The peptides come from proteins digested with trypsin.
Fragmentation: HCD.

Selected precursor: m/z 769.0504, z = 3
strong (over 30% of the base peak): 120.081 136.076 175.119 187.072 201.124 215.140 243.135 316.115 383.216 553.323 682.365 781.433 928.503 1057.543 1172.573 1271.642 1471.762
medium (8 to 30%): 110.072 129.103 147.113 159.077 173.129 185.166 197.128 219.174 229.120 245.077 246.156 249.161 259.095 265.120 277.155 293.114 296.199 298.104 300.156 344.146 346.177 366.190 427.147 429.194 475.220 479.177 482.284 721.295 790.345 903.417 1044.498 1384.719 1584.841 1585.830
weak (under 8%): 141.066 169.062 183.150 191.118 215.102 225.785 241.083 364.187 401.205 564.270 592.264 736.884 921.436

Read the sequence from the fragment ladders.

Converting the precursor at m/z 769.0504 (3+) to neutral mass gives 2304.129 Da.

The y-ion series, read from the C-terminus, with a start of 19.018 (water plus a proton):
y1 175.119: +156.101 = R
y2 246.156: +71.037 = A
y3 383.216: +137.060 = H
y4 482.284: +99.068 = V
y5 553.323: +71.039 = A
y6 682.365: +129.042 = E
y7 781.433: +99.068 = V
y8 928.503: +147.070 = F
y9 1057.543: +129.040 = E
y10 1172.573: +115.030 = D
y11 1271.642: +99.069 = V
y12 1384.719: +113.077 = L/I
y13 1471.762: +87.043 = S
y14 1584.841: +113.079 = L/I
Step from the last y ion to MH+: 720.30 = an open gap

b series from the N-terminal end, starting value H+ (1.007):
b2 243.135: +242.128 = a gap that may be E + L/I, or K + N (this step gives no order)
b3 300.156: +57.021 = G

From b 300.156, y 1584.841 and the neutral mass: 421.15 = an open gap

Sequence with mass gaps: <gap 242.128>G<gap 421.15>LSLVDEFVEAVHAR. Read L as L or I.

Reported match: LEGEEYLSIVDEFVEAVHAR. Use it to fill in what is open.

242.128 = LE (calculated 242.127)
421.15 = EEY (calculated 421.149)
The peptide's calculated mass is 2304.127 Da.

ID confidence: firm, 99%
Peak labels: 215.140 a2, 1172.573 y10, 682.365 y6, 120.081 imm. F, 1271.642 y11, 781.433 y7, 243.135 b2, 928.503 y8, 553.323 y5, 1471.762 y13, 383.216 y3, 1057.543 y9, 316.115 internal EGE, 136.076 imm. Y, 187.072 internal EG, 201.124 internal LS, 175.119 y1, 482.284 y4, 173.129 internal LS-CO, 1384.719 y12, 300.156 b3, 246.156 y2, 903.417 b8-H2O, 293.114 internal EY, 277.155 internal YL, 245.077 internal DE, 298.104 internal EGE-H2O, 110.072 imm. H, 366.190 y3-NH3, 249.161 internal YL-CO, 479.177 internal GEEY, 159.077 internal EG-CO, 265.120 internal EY-CO, 344.146 internal VDE, 346.177 internal YLS-H2O, 1584.841 y14, 259.095 internal EE, 229.120 internal VE, 364.187 internal YLS, 215.102 internal VD, 241.083 internal EE-H2O, 169.062 internal EG-H2O